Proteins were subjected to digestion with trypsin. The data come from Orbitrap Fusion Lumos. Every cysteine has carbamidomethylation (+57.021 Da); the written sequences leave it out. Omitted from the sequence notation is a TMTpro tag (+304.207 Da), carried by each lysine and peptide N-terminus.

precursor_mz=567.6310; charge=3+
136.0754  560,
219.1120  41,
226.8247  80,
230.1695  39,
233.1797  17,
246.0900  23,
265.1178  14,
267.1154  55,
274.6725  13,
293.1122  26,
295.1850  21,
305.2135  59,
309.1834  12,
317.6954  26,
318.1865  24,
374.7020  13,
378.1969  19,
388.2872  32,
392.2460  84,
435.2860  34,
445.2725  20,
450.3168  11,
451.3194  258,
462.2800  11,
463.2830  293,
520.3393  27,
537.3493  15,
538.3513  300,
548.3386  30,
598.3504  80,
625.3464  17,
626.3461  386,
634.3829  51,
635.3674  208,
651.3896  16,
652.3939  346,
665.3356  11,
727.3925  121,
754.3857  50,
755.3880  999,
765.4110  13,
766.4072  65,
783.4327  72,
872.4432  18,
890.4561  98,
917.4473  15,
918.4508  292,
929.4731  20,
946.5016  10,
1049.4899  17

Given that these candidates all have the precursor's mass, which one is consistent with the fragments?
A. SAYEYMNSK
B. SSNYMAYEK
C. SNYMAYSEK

Answer A: SAYEYMNSK. b and y ions matched in the spectrum: 11 for A, 2 for B and 2 for C.

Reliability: high
Labelled peaks: 451.3194 = y1, 538.3513 = y2, 652.3939 = y3, 783.4327 = y4, 946.5016 = y5, 392.2460 = b1, 463.2830 = b2, 626.3461 = b3, 755.3880 = b4, 918.4508 = b5, 1049.4899 = b6, 520.3393 = y2-18, 634.3829 = y3-18, 635.3674 = y3-17, 317.6954 = y3-18(2+), 318.1865 = y3-17(2+), 766.4072 = y4-17, 929.4731 = y5-17, 445.2725 = b2-18, 435.2860 = a2, 598.3504 = a3, 727.3925 = a4, 890.4561 = a5, 246.0900 = MN internal, 265.1178 = YE-28 internal, 293.1122 = YE internal, 136.0754 = Y immonium, 305.2135 = cleaved tag